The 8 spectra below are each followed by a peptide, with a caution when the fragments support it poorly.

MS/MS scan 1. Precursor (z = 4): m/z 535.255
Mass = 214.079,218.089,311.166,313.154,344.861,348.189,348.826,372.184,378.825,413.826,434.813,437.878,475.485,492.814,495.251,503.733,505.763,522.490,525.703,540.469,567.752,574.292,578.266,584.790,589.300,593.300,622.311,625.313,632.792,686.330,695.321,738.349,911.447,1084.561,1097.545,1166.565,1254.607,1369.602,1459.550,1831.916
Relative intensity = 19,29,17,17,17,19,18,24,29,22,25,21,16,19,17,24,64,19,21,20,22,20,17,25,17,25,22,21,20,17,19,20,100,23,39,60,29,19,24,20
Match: RMPPRGTDVSSSEQDNSFK (0.90)
Peak identities: 311.166 is b5-NH3^2+; 348.189 is b6^2+; 495.251 is y4; 505.763 is b9^2+; 738.349 is y6; 911.447 is b8; 1097.545 is b10; 1166.565 is b11-H2O

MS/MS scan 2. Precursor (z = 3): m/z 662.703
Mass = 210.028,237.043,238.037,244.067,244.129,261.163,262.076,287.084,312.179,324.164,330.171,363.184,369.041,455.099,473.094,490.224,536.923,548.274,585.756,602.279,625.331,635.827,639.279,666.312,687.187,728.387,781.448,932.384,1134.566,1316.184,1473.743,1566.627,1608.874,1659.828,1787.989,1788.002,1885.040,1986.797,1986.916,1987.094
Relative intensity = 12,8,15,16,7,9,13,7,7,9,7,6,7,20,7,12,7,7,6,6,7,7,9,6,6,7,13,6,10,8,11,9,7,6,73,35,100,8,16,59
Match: TPPEISVTTANKPLYINK (0.60)
Peak identities: 244.129 is y2-NH3; 625.331 is b6; 781.448 is y14^2+; 1787.989 is y16; 1885.040 is y17

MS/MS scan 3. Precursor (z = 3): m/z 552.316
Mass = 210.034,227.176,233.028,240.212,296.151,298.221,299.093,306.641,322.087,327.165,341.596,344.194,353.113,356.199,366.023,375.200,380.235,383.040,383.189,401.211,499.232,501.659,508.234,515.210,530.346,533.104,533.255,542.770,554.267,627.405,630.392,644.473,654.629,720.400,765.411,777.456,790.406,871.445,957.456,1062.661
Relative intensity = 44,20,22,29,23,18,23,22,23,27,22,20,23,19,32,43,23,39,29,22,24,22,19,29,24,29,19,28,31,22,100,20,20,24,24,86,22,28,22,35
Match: NFILYNIFTILQR (0.90)
Peak identities: 375.200 is b3; 380.235 is y6-H2O^2+; 630.392 is y5; 777.456 is y6

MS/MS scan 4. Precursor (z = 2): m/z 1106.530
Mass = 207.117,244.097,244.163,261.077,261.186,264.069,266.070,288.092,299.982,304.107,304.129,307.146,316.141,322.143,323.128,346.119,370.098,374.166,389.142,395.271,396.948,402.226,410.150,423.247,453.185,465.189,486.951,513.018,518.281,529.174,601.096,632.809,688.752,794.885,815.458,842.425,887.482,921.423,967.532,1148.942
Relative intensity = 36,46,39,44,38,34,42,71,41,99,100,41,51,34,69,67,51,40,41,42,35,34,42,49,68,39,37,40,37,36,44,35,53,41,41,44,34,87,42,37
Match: SSFMLC[Carbamidomethyl]LDLDQSPVTLEEK (0.60)
Peak identities: 304.129 is b3-H2O; 322.143 is b3; 453.185 is b4; 518.281 is y4; 815.458 is y7

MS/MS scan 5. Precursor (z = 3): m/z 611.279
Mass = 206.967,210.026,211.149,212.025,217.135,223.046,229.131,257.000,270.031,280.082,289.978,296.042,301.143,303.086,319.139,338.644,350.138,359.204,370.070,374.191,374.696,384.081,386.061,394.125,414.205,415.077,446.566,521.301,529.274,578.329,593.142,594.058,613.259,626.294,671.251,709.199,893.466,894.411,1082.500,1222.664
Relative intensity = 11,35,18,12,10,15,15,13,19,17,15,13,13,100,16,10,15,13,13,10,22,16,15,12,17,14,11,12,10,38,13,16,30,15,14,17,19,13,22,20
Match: VDSYDDMIEWFGNIK (0.60)
Peak identities: 374.191 is y6-NH3^2+; 578.329 is y5; 893.466 is y7

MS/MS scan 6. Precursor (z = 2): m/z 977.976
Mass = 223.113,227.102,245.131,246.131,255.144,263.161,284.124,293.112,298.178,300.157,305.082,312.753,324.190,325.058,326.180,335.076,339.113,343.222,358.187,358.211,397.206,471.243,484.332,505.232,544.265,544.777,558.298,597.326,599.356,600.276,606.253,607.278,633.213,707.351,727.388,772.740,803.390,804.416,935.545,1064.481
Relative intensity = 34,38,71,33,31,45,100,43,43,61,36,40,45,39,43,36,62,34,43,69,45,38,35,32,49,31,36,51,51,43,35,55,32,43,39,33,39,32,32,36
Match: IDAPFLSFDFPVTDADGK (0.60)
Peak identities: 300.157 is b3; 397.206 is b4; 505.232 is y5; 1064.481 is y10

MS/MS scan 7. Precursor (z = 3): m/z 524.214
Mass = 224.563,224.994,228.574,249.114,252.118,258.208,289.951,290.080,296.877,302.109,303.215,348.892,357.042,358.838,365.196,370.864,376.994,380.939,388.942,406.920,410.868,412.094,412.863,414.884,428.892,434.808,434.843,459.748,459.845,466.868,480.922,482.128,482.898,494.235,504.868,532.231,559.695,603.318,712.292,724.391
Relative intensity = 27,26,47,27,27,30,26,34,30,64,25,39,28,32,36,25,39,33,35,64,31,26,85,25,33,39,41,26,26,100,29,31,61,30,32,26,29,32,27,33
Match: M[Oxidation]SDASEGC[Carbamidomethyl]NHFTAK (0.60)
Peak identities: 532.231 is y9^2+; 603.318 is y5; 712.292 is y13^2+

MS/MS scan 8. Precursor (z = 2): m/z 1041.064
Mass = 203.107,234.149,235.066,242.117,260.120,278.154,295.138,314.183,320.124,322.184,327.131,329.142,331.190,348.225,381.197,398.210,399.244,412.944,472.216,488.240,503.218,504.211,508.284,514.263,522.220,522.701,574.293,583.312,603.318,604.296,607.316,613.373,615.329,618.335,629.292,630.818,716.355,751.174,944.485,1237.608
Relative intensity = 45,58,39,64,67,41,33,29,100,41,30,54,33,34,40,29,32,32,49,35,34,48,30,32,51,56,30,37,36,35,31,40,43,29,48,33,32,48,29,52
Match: TTGFDITVASELMAILALSK (0.60)
Peak identities: 234.149 is y2; 242.117 is b3-H2O; 260.120 is b3; 504.211 is b5-H2O; 522.220 is b5

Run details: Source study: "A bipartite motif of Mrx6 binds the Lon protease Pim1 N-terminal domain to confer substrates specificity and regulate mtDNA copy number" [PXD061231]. The material is from Saccharomyces cerevisiae. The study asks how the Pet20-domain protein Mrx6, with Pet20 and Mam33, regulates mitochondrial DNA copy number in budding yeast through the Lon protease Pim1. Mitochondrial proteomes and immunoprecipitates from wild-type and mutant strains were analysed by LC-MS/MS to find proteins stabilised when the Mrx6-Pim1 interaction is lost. Cleavage enzyme: trypsin. Spectra from impact II. Note that fragments of known charge are reported as if singly charged.